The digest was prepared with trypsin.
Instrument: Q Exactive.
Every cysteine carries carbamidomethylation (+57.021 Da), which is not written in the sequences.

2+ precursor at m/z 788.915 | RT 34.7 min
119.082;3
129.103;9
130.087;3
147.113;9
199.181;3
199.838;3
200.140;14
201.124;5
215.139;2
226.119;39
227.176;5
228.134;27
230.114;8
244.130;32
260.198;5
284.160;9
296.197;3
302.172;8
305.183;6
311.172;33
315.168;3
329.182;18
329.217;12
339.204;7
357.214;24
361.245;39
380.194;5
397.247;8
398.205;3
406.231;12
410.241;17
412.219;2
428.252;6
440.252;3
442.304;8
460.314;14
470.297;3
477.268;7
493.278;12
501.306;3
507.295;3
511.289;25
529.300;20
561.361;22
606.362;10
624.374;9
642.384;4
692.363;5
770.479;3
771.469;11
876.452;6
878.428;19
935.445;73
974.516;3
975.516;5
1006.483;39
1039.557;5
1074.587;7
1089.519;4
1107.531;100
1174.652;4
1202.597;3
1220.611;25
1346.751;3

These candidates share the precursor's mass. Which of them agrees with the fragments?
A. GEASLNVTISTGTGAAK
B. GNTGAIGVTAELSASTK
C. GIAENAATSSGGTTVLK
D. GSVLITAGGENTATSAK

Choice D (GSVLITAGGENTATSAK). The counts of b and y ions that match are 2 for A, 2 for B, 5 for C and 14 for D.

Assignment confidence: confident, 99%
Peak labels:
147.113,y1
305.183,y3
406.231,y4
477.268,y5
692.363,y7
878.428,y9
935.445,y10
1006.483,y11
1107.531,y12
1220.611,y13
244.130,b3
357.214,b4
470.297,b5
642.384,b7
129.103,y1-H2O
130.087,y1-NH3
200.140,y2-H2O
201.124,y2-NH3
1089.519,y12-H2O
1202.597,y13-H2O
226.119,b3-H2O
339.204,b4-H2O
624.374,b7-H2O
329.217,a4
442.304,a5
199.181,internal-LI-CO
215.139,internal-IT
227.176,internal-LI
230.114,internal-TAG